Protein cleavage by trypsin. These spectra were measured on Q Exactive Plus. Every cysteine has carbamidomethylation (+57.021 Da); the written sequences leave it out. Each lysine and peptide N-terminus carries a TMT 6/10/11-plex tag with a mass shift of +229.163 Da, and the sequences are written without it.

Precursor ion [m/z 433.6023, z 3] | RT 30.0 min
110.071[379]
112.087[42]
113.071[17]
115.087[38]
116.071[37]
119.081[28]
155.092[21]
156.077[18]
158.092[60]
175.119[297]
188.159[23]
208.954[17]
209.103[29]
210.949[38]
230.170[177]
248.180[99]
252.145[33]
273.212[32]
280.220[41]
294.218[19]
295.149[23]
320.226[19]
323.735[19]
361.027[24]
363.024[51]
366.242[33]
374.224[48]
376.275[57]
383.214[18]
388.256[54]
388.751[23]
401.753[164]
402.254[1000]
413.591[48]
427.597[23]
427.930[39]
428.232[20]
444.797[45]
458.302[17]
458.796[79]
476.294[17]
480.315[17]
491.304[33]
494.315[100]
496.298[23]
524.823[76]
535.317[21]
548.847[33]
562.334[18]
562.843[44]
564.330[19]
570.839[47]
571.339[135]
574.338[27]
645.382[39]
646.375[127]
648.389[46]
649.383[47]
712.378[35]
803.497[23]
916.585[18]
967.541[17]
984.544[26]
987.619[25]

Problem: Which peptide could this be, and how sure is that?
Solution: KSEIAHR - 90%

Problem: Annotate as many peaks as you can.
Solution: 175.119 -> y1 +R, 383.214 -> y3 +AH, 496.298 -> y4 +I, 712.378 -> y6 +SE, 294.218 -> b1++ +K, 803.497 -> b3 +SE, 402.254 -> b3++, 916.585 -> b4 +I, 458.796 -> b4++, 987.619 -> b5 +A, 494.315 -> b5++, 562.843 -> b6++ +H, 158.092 -> y1-NH3, 295.149 -> y2-NH3, 427.597 -> p-H2O+++, 427.930 -> p-NH3+++, 209.103 -> internal AH, 110.071 -> Imm-H, 112.087 -> Imm-R-NH3, 230.170 -> intact tag

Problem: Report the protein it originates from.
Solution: Albumin (ALB, P02769), residues 28 to 34.

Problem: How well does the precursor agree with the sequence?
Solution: With a calculated m/z of 433.6030, the error comes to -1.6 ppm.